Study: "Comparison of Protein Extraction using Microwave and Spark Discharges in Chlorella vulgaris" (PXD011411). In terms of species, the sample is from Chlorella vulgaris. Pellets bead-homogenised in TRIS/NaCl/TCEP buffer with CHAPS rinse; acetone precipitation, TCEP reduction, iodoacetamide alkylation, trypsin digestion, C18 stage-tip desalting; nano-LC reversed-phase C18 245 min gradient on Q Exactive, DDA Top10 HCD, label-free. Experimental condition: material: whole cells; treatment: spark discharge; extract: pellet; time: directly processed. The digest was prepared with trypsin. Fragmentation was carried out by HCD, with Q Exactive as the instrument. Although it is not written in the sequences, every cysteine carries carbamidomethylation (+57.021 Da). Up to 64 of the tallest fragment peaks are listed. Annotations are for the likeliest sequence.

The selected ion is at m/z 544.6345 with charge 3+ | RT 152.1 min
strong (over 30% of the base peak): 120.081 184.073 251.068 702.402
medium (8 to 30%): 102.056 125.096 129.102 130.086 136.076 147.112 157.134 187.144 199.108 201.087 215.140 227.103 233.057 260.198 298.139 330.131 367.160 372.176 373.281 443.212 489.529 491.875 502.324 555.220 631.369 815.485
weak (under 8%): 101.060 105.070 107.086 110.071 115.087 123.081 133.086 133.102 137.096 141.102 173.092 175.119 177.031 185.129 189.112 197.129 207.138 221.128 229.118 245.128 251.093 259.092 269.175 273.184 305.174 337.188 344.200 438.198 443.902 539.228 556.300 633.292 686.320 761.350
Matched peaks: y1 +K (147.112), y2 +L (260.198), y3 +L (373.281), y3++ (187.144), y4 +E (502.324), y5 +E (631.369), y6 +A (702.402), y7 +I (815.485), b2 +IT (215.140), y1-H2O (129.102), y1-NH3 (130.086), b2-H2O (197.129), b3-H2O (344.200), int PEA (298.139), int AEE (330.131), int EEL (372.176), int IAEE (443.212), imm E (102.056), imm F (120.081)
Sequence: ITFPEASAIAEELLK
Conf.: very high
Mods: none; Molecular formula: C75H122N16O24; Share of listed intensity explained: 40%; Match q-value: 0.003; Neutral mass: 1630.882 Da; Order not shown by the fragments: I1-T2, F3-A8